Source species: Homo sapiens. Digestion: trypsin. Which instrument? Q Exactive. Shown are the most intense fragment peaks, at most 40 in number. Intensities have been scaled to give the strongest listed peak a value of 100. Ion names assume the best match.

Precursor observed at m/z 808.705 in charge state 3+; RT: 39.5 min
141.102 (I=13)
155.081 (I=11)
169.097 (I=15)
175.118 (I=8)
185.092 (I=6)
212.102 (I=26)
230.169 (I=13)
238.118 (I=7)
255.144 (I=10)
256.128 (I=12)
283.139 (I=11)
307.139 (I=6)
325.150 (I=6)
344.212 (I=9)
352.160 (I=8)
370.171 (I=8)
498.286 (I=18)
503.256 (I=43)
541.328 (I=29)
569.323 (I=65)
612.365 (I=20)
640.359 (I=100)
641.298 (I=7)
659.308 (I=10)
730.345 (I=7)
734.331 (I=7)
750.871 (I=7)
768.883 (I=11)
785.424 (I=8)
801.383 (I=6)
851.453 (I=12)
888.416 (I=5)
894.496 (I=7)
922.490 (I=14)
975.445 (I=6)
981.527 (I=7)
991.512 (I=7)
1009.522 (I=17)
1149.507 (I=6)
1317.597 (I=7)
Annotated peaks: 175.12 (y1 +R), 503.26 (y5), 344.21 (b2 +(tmt)-GG), 498.29 (b4 +PG), 569.32 (b5 +A), 640.36 (b6 +A), 851.45 (b9 +PGG), 922.49 (b10 +A), 1009.52 (b11 +S), 659.31 (y7-H3PO4), 730.35 (y8-H3PO4), 801.38 (y9-H3PO4), 888.42 (y10-H3PO4), 975.45 (y11-H3PO4), 1149.51 (y13-H3PO4), 1317.60 (y15-H3PO4), 991.51 (b11-H2O), 541.33 (a5), 612.37 (a6), 894.50 (a10), 981.53 (a11), 141.10 (internal AP-CO), 155.08 (internal GP), 169.10 (internal AP), 185.09 (internal SP), 212.10 (internal GPG), 238.12 (internal ASP-H2O), 256.13 (internal ASP), 283.14 (internal GPGA), 370.17 (internal PGGAS), 230.17 (intact tag)
Candidates:
  (tmt)-GGPGAAPGGASPASSSSAASS(ph)PSSGR 0.85
  (tmt)-GGPGAAPGGASPASSSSAAS(ph)SPSSGR 0.15
Localization is not certain.
Molecular formula: C91[13C]4H156N30[15N]O41P
Calculated mass: 2423.0917 Da
Intensity explained: 88%
Backbone bonds with an ion: 9 of 25
Source protein: Krueppel-like factor 16 (KLF16, Q9BXK1)
Species: Homo sapiens
Observed mass: 2423.093 Da
Stretches of unproven order: G1-G2, P3-G4, P7-G9, P12-S21, P22-G25